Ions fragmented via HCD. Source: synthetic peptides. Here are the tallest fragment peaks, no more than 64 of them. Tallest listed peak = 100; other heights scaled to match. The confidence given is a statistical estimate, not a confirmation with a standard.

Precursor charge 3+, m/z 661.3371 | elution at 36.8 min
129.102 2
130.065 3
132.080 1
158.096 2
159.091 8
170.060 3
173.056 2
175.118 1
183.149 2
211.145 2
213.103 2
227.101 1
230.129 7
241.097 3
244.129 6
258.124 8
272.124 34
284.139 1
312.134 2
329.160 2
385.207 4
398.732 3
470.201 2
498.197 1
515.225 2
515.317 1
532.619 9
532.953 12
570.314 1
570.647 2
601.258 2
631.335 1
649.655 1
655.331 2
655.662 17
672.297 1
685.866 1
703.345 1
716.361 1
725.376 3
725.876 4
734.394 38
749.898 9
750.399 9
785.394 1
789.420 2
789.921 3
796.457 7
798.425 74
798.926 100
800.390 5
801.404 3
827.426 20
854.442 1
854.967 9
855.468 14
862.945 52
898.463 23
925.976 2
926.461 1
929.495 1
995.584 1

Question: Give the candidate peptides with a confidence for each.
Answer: WAAGEPVARDGAGLQAAWR
Confidence: confident

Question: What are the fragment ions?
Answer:
mz,ion
159.091,immonium W
173.056,internal-DG
175.118,y1
227.101,internal-EP
230.129,a2
258.124,b2
329.160,b3
515.225,b5
631.335,y5
655.331,parent-H2O^3
655.662,parent-NH3^3
685.866,y13^2
725.876,y14-NH3^2
734.394,y14^2
827.426,y16^2
862.945,y17^2
898.463,y18^2
929.495,y9

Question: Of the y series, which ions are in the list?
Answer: y1, y5, y9, y13, y14, y16, y17 and y18.

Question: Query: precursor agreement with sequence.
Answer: Computed m/z 661.3379, giving -1.2 ppm error.

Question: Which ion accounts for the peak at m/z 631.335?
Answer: That peak, m/z 631.335, is y5: the last 5 residues (QAAWR), charge 1+.

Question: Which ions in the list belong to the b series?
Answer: b2, b3 and b5.